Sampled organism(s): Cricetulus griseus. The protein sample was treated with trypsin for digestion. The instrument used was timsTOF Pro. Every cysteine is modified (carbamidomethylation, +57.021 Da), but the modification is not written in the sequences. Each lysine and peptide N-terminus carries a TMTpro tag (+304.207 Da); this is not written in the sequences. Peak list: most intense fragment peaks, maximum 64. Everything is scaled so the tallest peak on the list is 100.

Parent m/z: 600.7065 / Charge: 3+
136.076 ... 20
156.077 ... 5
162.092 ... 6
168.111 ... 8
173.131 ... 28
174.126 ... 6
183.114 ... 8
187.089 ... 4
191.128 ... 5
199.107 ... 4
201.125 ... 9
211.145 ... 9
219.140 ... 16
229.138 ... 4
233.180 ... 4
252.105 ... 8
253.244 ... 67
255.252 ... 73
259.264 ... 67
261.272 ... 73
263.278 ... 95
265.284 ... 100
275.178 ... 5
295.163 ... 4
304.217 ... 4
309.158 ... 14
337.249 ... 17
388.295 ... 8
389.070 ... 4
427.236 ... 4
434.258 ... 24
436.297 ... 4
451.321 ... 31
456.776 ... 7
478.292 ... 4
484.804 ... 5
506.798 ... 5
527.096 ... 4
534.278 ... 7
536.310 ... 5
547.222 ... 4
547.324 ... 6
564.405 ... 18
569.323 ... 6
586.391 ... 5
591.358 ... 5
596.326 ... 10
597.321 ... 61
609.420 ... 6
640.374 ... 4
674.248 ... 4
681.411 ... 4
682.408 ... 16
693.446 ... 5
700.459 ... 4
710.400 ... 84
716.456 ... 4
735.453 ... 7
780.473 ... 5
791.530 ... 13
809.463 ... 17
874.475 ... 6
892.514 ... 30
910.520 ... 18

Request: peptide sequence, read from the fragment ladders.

Given a precursor m/z of 600.7065 and a charge of 3+, the neutral mass equals 1799.098 Da.

y series (read from the C-terminus; start 19.018, water plus a proton):
y1 451.321: +432.303 = K(+304.21)
y2 564.405: +113.084 = L/I
y? 791.530: +227.125 = a gap, perhaps A + R, or L/I + N, or Q + V
The gap from the last y ion to the whole peptide (MH+) is 1008.57, which corresponds to an open gap

b ions, from the N-terminus, starting at a proton (1.007):
b1 434.258: +433.251 = E with the terminal +304.21
b2 597.321: +163.063 = Y
b3 710.400: +113.079 = L/I
b4 809.463: +99.063 = V
b5 910.520: +101.057 = T

b 910.520 plus y 791.530 differs from the neutral mass plus two protons by 99.06 = V

Together the steps give EYLVTV{227.125}LK, with each open stretch written as its mass. L is written for L/I.

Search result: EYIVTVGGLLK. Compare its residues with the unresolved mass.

- GGL: calculated 227.127, observed 227.125
Total: 1799.105 Da calculated, 1799.098 Da from the precursor.

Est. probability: 0.99
Fragment annotation: 451.321 (y1), 564.405 (y2), 791.530 (y5), 434.258 (b1), 597.321 (b2), 710.400 (b3), 809.463 (b4), 910.520 (b5), 892.514 (b5-18), 569.323 (a2), 682.408 (a3), 136.076 (imm. Y)